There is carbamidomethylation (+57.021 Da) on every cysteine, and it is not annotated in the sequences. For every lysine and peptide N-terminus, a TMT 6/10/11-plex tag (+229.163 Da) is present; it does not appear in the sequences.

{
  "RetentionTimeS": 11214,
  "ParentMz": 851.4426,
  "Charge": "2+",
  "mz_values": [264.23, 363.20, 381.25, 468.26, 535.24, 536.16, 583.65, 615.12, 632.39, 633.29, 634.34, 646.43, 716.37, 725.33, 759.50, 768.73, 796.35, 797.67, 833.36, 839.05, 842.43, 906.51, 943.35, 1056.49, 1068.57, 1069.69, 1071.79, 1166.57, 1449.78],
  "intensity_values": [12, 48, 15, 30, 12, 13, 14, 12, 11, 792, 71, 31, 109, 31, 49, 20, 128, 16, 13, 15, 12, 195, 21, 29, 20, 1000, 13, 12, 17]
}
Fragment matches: 536.16 -> y5 | 633.29 -> y6 | 634.34 -> y6 isotope | 646.43 -> b4 | 759.50 -> b5 | 796.35 -> y7 | 906.51 -> b6 | 943.35 -> y8 | 1056.49 -> y9 | 1069.69 -> b7 | 1166.57 -> b8 | 1449.78 -> b11
Possible sequences:
1) DMGLLFYPPSVSF | 0.99
Modified residues: only the fixed ones
Molecular formula: C79[13C]4H121N14[15N]O21S
Share of listed intensity explained: 85%
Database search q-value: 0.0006
Neutral mass: 1700.871 Da
Order not shown by the fragments: D1-L4, P9-V11, S12-F13

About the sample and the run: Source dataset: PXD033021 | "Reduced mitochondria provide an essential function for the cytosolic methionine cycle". Species of origin: Paratrimastix pyriformis. Recorded for this sample: material: cells; tmt channels: differential centrifugation subcellular fractions (LOPIT). Digestion protease: trypsin. Acquisition: CID on Orbitrap Fusion. Low-resolution MS/MS; allow 0.5 m/z on fragment masses.